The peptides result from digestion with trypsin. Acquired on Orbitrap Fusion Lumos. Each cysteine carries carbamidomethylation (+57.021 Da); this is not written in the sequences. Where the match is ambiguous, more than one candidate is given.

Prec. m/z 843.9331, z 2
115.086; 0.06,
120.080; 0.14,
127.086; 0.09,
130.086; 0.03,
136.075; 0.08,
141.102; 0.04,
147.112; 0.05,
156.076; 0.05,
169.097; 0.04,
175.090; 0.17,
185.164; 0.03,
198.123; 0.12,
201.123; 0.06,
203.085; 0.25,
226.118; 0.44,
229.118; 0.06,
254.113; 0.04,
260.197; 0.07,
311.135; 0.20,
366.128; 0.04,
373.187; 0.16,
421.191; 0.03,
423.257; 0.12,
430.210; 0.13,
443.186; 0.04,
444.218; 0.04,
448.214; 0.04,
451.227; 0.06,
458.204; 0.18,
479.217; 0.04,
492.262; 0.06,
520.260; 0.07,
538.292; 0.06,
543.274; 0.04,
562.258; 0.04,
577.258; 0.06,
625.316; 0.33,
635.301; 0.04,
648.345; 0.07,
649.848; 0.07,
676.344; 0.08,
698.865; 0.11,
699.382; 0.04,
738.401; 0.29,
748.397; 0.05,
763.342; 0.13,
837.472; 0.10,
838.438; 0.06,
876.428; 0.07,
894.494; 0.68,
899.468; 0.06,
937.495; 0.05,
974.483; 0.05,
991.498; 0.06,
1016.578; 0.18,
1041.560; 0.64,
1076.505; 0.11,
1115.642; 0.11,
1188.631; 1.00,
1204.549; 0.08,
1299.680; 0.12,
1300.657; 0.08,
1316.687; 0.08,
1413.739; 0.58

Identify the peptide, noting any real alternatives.
AMAPQFFGVISDYLK, 99%

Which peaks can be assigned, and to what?
y1 (147.112); y2 (260.197); y3 (423.257); y4 (538.292); y5 (625.316); y6 (738.401); y7 (837.472); y8 (894.494); y9 (1041.560); y10 (1188.631); y11 (1316.687); y12 (1413.739); b2 (203.085); y1-NH3 (130.086); y11-H2O^2 (649.848); y12-NH3^2 (698.865); a2 (175.090); int(AP-CO) (141.102); int(AP) (169.097); int(PQ-CO) (198.123); int(IS) (201.123); int(PQ) (226.118); int(SDY) (366.128); int(PQF) (373.187); int(PQFFGV) (676.344); F immonium (120.080); Y immonium (136.075)

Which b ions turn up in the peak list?
b2.